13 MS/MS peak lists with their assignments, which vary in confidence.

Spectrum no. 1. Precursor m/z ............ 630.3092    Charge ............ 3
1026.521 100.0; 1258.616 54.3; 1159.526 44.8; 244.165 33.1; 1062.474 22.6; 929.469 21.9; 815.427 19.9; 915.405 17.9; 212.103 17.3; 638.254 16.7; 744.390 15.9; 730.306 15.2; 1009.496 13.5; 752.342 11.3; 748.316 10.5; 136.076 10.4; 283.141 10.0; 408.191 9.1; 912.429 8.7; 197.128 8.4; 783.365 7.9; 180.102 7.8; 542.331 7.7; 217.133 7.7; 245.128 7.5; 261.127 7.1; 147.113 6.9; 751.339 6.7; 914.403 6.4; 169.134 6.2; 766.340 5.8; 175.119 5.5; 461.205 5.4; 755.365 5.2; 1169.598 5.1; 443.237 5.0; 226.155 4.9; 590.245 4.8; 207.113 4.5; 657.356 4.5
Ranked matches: {"LM[Oxidation]AEEASLPNASDQGLPK isolated at M+2": "99%"}
Bond coverage: 12 of 17
Residues the ladder does not order: L1-M2, A3-E4, A6-S7, Q14-L16
Interpreted peaks:
| m/z | ion |
|---|---|
| 147.113 | y1 |
| 197.128 | b2-CH4SO |
| 212.103 | int(PN) |
| 226.155 | y2-H2O |
| 244.165 | y2 |
| 261.127 | b2 |
| 283.141 | int(PNA) |
| 461.205 | b4 |
| 542.331 | y5 |
| 590.245 | b5 |
| 657.356 | y6 |
| 730.306 | b7-H2O |
| 744.390 | y7 |
| 748.316 | b7 |
| 815.427 | y8 |
| 929.469 | y9 |
| 1009.496 | y10-NH3 |
| 1026.521 | y10 |

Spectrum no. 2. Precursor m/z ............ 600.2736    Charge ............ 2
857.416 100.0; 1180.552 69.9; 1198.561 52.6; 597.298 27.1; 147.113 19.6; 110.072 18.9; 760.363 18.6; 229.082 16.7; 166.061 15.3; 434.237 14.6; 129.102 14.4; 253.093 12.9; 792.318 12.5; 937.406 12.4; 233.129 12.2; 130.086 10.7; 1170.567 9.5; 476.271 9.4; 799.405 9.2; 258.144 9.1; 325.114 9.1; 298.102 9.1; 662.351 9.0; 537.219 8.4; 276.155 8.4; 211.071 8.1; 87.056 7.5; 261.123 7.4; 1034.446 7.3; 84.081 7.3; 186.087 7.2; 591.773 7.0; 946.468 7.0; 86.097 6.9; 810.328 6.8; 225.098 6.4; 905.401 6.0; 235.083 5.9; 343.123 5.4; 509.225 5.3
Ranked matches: {"[Formyl]-EANPYYSTAR": "75%"}
Interpreted peaks:
| m/z | ion |
|---|---|
| 87.056 | imm. N |
| 211.071 | b2-H2O |
| 229.082 | b2 |
| 325.114 | b3-H2O |
| 343.123 | b3 |
| 434.237 | y4 |
| 597.298 | y5 |
| 760.363 | y6 |
| 857.416 | y7 |

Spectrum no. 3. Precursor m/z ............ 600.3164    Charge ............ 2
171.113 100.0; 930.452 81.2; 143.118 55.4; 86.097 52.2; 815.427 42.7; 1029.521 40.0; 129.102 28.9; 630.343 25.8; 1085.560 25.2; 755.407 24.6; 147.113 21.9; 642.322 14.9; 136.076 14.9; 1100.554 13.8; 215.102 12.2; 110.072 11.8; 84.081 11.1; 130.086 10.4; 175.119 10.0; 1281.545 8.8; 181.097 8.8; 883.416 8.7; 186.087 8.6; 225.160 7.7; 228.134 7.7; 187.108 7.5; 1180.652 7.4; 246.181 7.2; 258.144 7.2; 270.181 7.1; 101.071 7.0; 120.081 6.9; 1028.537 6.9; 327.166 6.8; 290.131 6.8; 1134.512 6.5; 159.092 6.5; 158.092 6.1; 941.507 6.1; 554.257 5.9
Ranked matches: {"VAVDGQSD[Dehydrated]SIVK": "70%", "VAVDGQS[Dehydrated]DSIVK": "10%", "VAVDGQSDS[Dehydrated]IVK": "10%"}
These differ only in where the modification sits.
Interpreted peaks (first sequence):
| m/z | ion |
|---|---|
| 84.081 | imm. K-NH3 |
| 86.097 | imm. L/I |
| 101.071 | imm. Q |
| 129.102 | y1-H2O |
| 130.086 | y1-NH3 |
| 143.118 | a2 |
| 147.113 | y1 |
| 158.092 | int(GQ-CO) |
| 171.113 | b2 |
| 186.087 | int(GQ) |
| 187.108 | int(VD-CO) |
| 215.102 | int(VD) |
| 246.181 | y2 |
| 270.181 | b3 |
| 630.343 | y6 |
| 815.427 | y8 |
| 930.452 | y9 |
| 1029.521 | y10 |
| 1100.554 | y11 |

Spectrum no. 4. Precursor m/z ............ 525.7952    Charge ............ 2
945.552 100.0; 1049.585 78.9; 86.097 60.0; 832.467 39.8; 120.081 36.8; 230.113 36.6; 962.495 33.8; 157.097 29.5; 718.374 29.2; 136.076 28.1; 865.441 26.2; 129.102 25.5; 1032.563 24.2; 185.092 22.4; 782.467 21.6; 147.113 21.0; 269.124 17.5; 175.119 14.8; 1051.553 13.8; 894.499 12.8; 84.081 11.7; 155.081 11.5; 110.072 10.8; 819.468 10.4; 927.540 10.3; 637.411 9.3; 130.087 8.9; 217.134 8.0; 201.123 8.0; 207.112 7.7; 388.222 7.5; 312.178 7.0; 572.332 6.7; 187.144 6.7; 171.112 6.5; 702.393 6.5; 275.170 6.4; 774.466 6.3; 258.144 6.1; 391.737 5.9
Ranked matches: {"PGNPLFLHR": "70%"}
Interpreted peaks:
| m/z | ion |
|---|---|
| 86.097 | imm. L/I |
| 110.072 | imm. H |
| 120.081 | imm. F |
| 155.081 | b2 |
| 175.119 | y1 |
| 269.124 | b3 |
| 312.178 | y2 |
| 391.737 | y6^2+ |
| 572.332 | y4 |
| 782.467 | y6 |

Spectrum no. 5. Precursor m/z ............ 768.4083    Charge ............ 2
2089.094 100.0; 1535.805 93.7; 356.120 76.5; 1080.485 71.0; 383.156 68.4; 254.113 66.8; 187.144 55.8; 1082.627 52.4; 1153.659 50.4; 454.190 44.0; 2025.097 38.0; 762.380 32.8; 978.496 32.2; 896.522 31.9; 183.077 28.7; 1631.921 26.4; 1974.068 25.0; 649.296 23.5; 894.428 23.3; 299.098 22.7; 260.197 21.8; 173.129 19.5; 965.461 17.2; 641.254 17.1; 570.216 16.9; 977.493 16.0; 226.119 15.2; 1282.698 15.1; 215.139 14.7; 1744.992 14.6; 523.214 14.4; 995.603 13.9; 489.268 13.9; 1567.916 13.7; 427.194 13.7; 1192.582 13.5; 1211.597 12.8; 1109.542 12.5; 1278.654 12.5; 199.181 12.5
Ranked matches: {"[Formyl]-GPAEASVDTVHAILK": "90%"}
Precursor mass error: +1.9 ppm
Bond coverage: 6 of 14
Taxon: Arabidopsis thaliana
Residues the ladder does not order: G1-P2, S6-V7, D8-I13, L14-K15
Interpreted peaks:
| m/z | ion |
|---|---|
| 183.077 | b2 |
| 226.119 | a3 |
| 254.113 | b3 |
| 260.197 | y2 |
| 383.156 | b4 |
| 454.190 | b5 |
| 523.214 | b6-H2O |
| 896.522 | y8 |
| 1082.627 | y10 |
| 1153.659 | y11 |
| 1282.698 | y12 |
| 1535.805 | precursor |

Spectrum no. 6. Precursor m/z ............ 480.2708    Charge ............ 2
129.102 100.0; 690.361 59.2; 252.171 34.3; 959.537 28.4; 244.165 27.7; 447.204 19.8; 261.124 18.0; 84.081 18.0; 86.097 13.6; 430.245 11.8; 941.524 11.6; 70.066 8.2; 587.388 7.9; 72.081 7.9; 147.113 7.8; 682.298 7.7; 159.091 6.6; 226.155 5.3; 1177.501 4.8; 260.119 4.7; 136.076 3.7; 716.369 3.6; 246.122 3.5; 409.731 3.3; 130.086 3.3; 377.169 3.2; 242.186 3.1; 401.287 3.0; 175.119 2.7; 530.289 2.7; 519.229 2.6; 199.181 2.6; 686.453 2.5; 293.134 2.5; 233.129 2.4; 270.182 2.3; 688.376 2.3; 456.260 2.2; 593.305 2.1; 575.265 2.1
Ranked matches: {"[Formyl]-LKPYWPK": "90%"}
Precursor mass error: -0.6 ppm
Bond coverage: 6 of 6
Residues the ladder does not order: none
Interpreted peaks:
| m/z | ion |
|---|---|
| 70.066 | imm. P |
| 84.081 | imm. K-NH3 |
| 86.097 | imm. L/I |
| 129.102 | y1-H2O |
| 130.086 | y1-NH3 |
| 136.076 | imm. Y |
| 147.113 | y1 |
| 159.091 | imm. W |
| 226.155 | y2-H2O |
| 233.129 | int(PY-CO) |
| 242.186 | a2 |
| 244.165 | y2 |
| 252.171 | b2-H2O |
| 261.124 | int(PY) |
| 270.182 | b2 |
| 409.731 | y6^2+ |
| 430.245 | y3 |
| 447.204 | int(PYW) |
| 593.305 | y4 |
| 688.376 | a5 |
| 690.361 | y5 |
| 716.369 | b5 |
| 959.537 | precursor |

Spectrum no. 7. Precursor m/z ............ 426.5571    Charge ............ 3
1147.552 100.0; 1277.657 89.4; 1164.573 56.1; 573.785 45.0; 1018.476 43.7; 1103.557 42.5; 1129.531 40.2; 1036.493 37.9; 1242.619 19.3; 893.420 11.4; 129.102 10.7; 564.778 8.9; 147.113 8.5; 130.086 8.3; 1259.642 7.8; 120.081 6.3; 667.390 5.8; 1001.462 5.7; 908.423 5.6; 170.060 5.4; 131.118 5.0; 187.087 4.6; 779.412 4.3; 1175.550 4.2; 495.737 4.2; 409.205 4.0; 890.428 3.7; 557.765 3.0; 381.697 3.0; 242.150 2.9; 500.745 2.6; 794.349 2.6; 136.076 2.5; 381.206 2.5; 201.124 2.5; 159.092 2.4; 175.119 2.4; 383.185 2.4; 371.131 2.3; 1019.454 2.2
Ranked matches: no peptide assigned

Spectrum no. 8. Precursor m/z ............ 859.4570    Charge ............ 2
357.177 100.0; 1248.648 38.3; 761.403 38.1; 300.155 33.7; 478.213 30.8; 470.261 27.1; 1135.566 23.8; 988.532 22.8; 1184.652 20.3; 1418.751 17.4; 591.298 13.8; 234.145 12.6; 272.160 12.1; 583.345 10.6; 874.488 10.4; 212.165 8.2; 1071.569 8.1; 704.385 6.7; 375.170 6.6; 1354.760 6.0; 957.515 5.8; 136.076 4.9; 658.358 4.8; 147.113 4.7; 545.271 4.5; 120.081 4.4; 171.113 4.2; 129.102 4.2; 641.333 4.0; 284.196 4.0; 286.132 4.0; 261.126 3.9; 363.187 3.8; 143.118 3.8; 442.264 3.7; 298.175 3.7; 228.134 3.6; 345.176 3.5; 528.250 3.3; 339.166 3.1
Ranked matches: {"[Formyl]-SAIGILM[Oxidation]NLGLIDESK": "70%", "S[Formyl]AIGILM[Oxidation]NLGLIDESK": "20%"}
These differ only in where the modification sits.
Interpreted peaks (first sequence):
| m/z | ion |
|---|---|
| 129.102 | y1-H2O |
| 143.118 | int(IG-CO) |
| 147.113 | y1 |
| 171.113 | int(IG) |
| 228.134 | int(NL) |
| 234.145 | y2 |
| 261.126 | int(LM[Oxidation]) |
| 272.160 | a3 |
| 284.196 | int(IGI) |
| 300.155 | b3 |
| 339.166 | b4-H2O |
| 345.176 | y3-H2O |
| 357.177 | b4 |
| 363.187 | y3 |
| 375.170 | int(LM[Oxidation]N) |
| 442.264 | a5 |
| 470.261 | b5 |
| 478.213 | y4 |
| 583.345 | b6 |
| 591.298 | y5 |
| 704.385 | y6 |
| 761.403 | y7 |
| 874.488 | y8 |
| 957.515 | b9 |
| 988.532 | y9 |
| 1071.569 | y10-CH4SO |
| 1135.566 | y10 |
| 1184.652 | y11-CH4SO |
| 1248.648 | y11 |
| 1354.760 | y13-CH4SO |
| 1418.751 | y13 |

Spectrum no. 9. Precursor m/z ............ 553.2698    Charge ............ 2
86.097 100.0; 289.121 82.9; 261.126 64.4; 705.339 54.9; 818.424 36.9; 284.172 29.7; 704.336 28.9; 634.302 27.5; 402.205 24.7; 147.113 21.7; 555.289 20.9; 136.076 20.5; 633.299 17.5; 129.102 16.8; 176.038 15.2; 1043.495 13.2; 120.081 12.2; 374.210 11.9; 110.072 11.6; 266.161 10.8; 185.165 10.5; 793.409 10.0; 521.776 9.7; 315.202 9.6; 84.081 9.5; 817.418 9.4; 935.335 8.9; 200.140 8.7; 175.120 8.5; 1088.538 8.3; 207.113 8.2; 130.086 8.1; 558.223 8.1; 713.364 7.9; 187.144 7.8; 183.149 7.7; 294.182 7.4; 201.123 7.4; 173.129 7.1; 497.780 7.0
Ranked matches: {"[Formyl]-M[Oxidation]ILAGYEHK": "90%"}
Precursor mass error: -2.1 ppm
Bond coverage: 6 of 8
Residues the ladder does not order: G5-E7
Interpreted peaks:
| m/z | ion |
|---|---|
| 84.081 | imm. K-NH3 |
| 86.097 | imm. L/I |
| 110.072 | imm. H |
| 129.102 | y1-H2O |
| 130.086 | y1-NH3 |
| 136.076 | imm. Y |
| 147.113 | y1 |
| 176.038 | b1 |
| 261.126 | a2 |
| 266.161 | y2-H2O |
| 284.172 | y2 |
| 289.121 | b2 |
| 374.210 | a3 |
| 402.205 | b3 |
| 633.299 | y5 |
| 704.336 | y6 |
| 817.418 | y7 |

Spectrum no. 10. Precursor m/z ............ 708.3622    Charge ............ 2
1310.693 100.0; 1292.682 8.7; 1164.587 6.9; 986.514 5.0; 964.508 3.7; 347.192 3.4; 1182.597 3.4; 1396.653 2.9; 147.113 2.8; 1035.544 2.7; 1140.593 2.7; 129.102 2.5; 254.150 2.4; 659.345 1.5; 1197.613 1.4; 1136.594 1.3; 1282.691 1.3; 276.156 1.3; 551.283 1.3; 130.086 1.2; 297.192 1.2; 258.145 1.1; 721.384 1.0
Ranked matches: {"[Carbamidomethyl]-LGAMPEGLKDAEK": "30%", "LGAM[Carbamidomethyl]PEGLKDAEK": "10%"}
These differ only in where the modification sits.
Interpreted peaks (first sequence):
| m/z | ion |
|---|---|
| 129.102 | y1-H2O |
| 130.086 | y1-NH3 |
| 147.113 | y1 |
| 258.145 | y2-H2O |
| 276.156 | y2 |
| 347.192 | y3 |
| 986.514 | y9 |

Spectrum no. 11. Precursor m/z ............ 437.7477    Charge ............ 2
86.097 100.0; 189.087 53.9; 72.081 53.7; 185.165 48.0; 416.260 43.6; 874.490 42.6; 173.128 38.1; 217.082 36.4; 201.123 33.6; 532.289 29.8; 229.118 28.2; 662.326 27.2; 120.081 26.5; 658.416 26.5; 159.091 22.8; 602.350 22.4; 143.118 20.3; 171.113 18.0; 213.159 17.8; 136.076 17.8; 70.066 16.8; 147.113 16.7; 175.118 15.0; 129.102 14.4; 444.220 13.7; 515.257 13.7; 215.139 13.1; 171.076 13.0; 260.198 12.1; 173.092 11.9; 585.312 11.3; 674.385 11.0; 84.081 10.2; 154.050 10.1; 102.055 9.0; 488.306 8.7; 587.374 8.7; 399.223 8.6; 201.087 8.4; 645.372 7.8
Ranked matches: {"SEAVDILK": "85%"}
Precursor mass error: +0.1 ppm
Bond coverage: 5 of 7
Residues the ladder does not order: S1-E2, D5-I6
Interpreted peaks:
| m/z | ion |
|---|---|
| 72.081 | imm. V |
| 84.081 | imm. K-NH3 |
| 86.097 | imm. L/I |
| 102.055 | imm. E |
| 129.102 | y1-H2O |
| 147.113 | y1 |
| 189.087 | a2 |
| 217.082 | b2 |
| 260.198 | y2 |
| 399.223 | int(AVDI) |
| 488.306 | y4 |
| 587.374 | y5 |
| 658.416 | y6 |
| 874.490 | precursor |

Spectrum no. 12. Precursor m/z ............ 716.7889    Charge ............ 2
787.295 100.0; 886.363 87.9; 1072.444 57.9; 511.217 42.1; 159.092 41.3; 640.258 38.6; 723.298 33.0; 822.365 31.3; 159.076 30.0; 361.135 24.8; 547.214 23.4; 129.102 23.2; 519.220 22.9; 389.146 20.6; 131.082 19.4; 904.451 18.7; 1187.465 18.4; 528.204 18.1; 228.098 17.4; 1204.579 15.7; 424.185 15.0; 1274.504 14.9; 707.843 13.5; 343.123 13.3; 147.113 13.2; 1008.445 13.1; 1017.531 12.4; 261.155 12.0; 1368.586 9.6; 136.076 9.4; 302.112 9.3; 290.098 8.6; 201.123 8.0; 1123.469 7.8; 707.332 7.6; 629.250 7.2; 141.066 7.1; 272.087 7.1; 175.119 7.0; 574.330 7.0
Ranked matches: {"ASSDWVM[Oxidation]ESM[Dioxidation]NK": "90%"}
Precursor mass error: -1.0 ppm
Bond coverage: 10 of 11
Residues the ladder does not order: A1-S2
Interpreted peaks:
| m/z | ion |
|---|---|
| 129.102 | y1-H2O |
| 131.082 | a2 |
| 141.066 | b2-H2O |
| 147.113 | y1 |
| 159.076 | b2 |
| 159.092 | imm. W |
| 228.098 | b3-H2O |
| 261.155 | y2 |
| 272.087 | int(SSD-H2O) |
| 290.098 | int(SSD) |
| 302.112 | int(DW) |
| 343.123 | b4-H2O |
| 361.135 | b4 |
| 389.146 | int(SDW) |
| 424.185 | y3 |
| 511.217 | y4 |
| 519.220 | a5 |
| 547.214 | b5 |
| 640.258 | y5 |
| 723.298 | y6-CH4SO |
| 787.295 | y6 |
| 822.365 | y7-CH4SO |
| 886.363 | y7 |
| 1008.445 | y8-CH4SO |
| 1072.444 | y8 |
| 1123.469 | y9-CH4SO |
| 1187.465 | y9 |
| 1274.504 | y10 |

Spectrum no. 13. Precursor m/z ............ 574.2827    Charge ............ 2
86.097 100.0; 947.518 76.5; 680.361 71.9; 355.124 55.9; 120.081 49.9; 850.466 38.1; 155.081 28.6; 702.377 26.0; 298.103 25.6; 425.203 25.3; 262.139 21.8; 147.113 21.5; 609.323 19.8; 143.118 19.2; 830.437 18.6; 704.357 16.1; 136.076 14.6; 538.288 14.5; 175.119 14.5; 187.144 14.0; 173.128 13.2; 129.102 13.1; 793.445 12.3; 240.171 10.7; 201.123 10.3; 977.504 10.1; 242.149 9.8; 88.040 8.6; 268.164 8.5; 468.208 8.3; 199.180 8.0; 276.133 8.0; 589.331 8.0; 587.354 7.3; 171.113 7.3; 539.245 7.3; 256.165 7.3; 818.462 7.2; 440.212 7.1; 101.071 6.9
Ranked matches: {"[Formyl]-GDPGIAALYDK": "90%"}
Precursor mass error: -4.2 ppm
Bond coverage: 9 of 10
Residues the ladder does not order: G1-D2
Interpreted peaks:
| m/z | ion |
|---|---|
| 86.097 | imm. L/I |
| 88.040 | imm. D |
| 129.102 | y1-H2O |
| 136.076 | imm. Y |
| 143.118 | int(GI-CO) |
| 147.113 | y1 |
| 155.081 | int(PG) |
| 171.113 | int(GI) |
| 242.149 | int(GIA) |
| 256.165 | int(IAA) |
| 262.139 | y2 |
| 268.164 | int(PGI) |
| 298.103 | b3 |
| 355.124 | b4 |
| 425.203 | y3 |
| 440.212 | a5 |
| 468.208 | b5 |
| 538.288 | y4 |
| 539.245 | b6 |
| 609.323 | y5 |
| 680.361 | y6 |
| 793.445 | y7 |
| 850.466 | y8 |
| 947.518 | y9 |

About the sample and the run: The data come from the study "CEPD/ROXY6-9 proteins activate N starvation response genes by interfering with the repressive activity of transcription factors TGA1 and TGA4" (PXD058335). Sample source (organism): Arabidopsis thaliana. The protease used was trypsin. Run on Q Exactive HF. Fragment peaks have been charge-reduced to 1+ wherever their charge could be determined.